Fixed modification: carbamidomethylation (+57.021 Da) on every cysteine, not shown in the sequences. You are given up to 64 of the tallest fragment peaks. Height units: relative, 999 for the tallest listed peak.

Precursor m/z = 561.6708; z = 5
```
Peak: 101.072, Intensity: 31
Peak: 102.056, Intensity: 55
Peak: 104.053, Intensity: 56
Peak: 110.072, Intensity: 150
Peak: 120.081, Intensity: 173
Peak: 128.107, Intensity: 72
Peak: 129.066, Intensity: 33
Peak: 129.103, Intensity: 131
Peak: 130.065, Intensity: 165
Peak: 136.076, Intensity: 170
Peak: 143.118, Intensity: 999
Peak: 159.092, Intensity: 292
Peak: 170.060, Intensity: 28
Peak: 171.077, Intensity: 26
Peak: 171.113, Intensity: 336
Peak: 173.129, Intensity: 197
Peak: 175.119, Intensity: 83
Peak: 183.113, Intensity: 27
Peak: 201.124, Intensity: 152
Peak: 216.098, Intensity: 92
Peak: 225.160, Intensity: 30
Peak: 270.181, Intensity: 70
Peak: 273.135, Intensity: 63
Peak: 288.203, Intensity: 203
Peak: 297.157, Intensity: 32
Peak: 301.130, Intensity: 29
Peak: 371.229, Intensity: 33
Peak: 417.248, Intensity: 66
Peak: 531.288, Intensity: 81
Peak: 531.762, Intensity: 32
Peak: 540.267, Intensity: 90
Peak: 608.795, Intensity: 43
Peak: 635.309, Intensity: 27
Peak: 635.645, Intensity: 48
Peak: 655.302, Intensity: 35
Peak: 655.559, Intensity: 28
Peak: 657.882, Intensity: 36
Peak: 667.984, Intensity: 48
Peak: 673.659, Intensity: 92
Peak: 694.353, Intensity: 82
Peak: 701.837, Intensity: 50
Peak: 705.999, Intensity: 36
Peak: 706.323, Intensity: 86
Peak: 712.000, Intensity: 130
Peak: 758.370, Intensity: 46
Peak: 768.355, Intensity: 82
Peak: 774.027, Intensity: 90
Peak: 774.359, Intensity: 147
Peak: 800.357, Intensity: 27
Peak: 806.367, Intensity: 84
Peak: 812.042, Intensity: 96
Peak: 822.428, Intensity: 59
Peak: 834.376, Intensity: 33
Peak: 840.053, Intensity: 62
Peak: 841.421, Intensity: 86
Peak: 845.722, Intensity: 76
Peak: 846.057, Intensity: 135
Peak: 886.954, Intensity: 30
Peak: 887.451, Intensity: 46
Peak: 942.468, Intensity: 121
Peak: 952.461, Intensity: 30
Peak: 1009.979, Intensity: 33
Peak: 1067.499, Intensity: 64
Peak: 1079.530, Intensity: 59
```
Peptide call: GIVTNWDDMEKIWHHTFYNELR, very high
Mods: none
Molecular formula: C128H182N34O36S
Precursor error: -0.0 ppm
Measured neutral mass: 2803.318 Da
Order not shown by the fragments: G1-I2
Fragment annotation:
```
Peak: 101.072, Intensity: 31 <none>
Peak: 102.056, Intensity: 55 <imm E>
Peak: 104.053, Intensity: 56 <imm M>
Peak: 110.072, Intensity: 150 <imm H>
Peak: 120.081, Intensity: 173 <imm F>
Peak: 128.107, Intensity: 72 <none>
Peak: 129.066, Intensity: 33 <none>
Peak: 129.103, Intensity: 131 <none>
Peak: 130.065, Intensity: 165 <none>
Peak: 136.076, Intensity: 170 <imm Y>
Peak: 143.118, Intensity: 999 <a_2>
Peak: 159.092, Intensity: 292 <imm W>
Peak: 170.060, Intensity: 28 <none>
Peak: 171.077, Intensity: 26 <none>
Peak: 171.113, Intensity: 336 <b_2>
Peak: 173.129, Intensity: 197 <internal VT-CO>
Peak: 175.119, Intensity: 83 <y_1>
Peak: 183.113, Intensity: 27 <internal VT-H2O>
Peak: 201.124, Intensity: 152 <internal VT>
Peak: 216.098, Intensity: 92 <internal TN>
Peak: 225.160, Intensity: 30 <none>
Peak: 270.181, Intensity: 70 <b_3>
Peak: 273.135, Intensity: 63 <internal NW-CO>
Peak: 288.203, Intensity: 203 <y_2>
Peak: 297.157, Intensity: 32 <none>
Peak: 301.130, Intensity: 29 <internal NW>
Peak: 371.229, Intensity: 33 <b_4>
Peak: 417.248, Intensity: 66 <y_3>
Peak: 531.288, Intensity: 81 <y_4>
Peak: 531.762, Intensity: 32 <none>
Peak: 540.267, Intensity: 90 <y_8^2>
Peak: 608.795, Intensity: 43 <y_9^2>
Peak: 635.309, Intensity: 27 <y_14^3>
Peak: 635.645, Intensity: 48 <y_14^3 13C>
Peak: 655.302, Intensity: 35 <b_16^3>
Peak: 655.559, Intensity: 28 <none>
Peak: 657.882, Intensity: 36 <none>
Peak: 667.984, Intensity: 48 <none>
Peak: 673.659, Intensity: 92 <y_15^3>
Peak: 694.353, Intensity: 82 <y_5>
Peak: 701.837, Intensity: 50 <b_12^2>
Peak: 705.999, Intensity: 36 <none>
Peak: 706.323, Intensity: 86 <none>
Peak: 712.000, Intensity: 130 <y_16^3>
Peak: 758.370, Intensity: 46 <y_11^2>
Peak: 768.355, Intensity: 82 <none>
Peak: 774.027, Intensity: 90 <y_17^3>
Peak: 774.359, Intensity: 147 <y_17^3 13C>
Peak: 800.357, Intensity: 27 <none>
Peak: 806.367, Intensity: 84 <none>
Peak: 812.042, Intensity: 96 <y_18^3>
Peak: 822.428, Intensity: 59 <y_12^2>
Peak: 834.376, Intensity: 33 <none>
Peak: 840.053, Intensity: 62 <none>
Peak: 841.421, Intensity: 86 <y_6>
Peak: 845.722, Intensity: 76 <y_19^3>
Peak: 846.057, Intensity: 135 <y_19^3 13C>
Peak: 886.954, Intensity: 30 <y_13^2>
Peak: 887.451, Intensity: 46 <y_13^2 13C>
Peak: 942.468, Intensity: 121 <y_7>
Peak: 952.461, Intensity: 30 <y_14^2>
Peak: 1009.979, Intensity: 33 <y_15^2>
Peak: 1067.499, Intensity: 64 <y_16^2>
Peak: 1079.530, Intensity: 59 <y_8>
```

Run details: The sample is from Homo sapiens. Spectra were acquired by HCD fragmentation.